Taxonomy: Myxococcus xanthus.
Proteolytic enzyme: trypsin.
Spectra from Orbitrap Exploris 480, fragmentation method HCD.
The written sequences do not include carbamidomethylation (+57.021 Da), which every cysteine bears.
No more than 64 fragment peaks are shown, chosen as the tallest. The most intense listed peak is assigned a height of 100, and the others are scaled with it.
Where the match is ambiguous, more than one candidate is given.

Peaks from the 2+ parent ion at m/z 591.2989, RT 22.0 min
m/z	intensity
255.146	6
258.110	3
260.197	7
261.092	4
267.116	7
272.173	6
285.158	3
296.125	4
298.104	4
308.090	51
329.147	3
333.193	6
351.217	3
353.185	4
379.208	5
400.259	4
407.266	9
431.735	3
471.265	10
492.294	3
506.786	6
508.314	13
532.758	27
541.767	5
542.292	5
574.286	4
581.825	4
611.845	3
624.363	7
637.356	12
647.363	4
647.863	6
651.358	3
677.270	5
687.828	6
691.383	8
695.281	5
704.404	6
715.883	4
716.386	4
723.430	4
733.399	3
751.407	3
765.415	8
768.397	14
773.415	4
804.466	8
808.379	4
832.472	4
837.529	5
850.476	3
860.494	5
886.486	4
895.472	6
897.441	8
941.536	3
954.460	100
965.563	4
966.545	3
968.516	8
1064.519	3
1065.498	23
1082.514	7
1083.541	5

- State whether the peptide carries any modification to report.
  No, there is none to report.

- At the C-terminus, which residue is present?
  Lysine (K).

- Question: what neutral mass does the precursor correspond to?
  Take the m/z, subtract 1.00728, multiply what remains by 2, and you get 1180.583 Da.

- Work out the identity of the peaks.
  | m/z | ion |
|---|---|
| 260.197 | y2 |
| 407.266 | y3 |
| 508.314 | y4 |
| 637.356 | y5 |
| 768.397 | y6 |
| 897.441 | y7 |
| 954.460 | y8 |
| 1082.514 | y9 |
| 541.767 | y9^2 |
| 285.158 | b3 |
| 1064.519 | y9-H2O |
| 1065.498 | y9-NH3 |
| 532.758 | y9-H2O^2 |
| 261.092 | int. EM |

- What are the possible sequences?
  VQGEMETFLK
Confidence in the match: 0.99
Alternative assignments: none found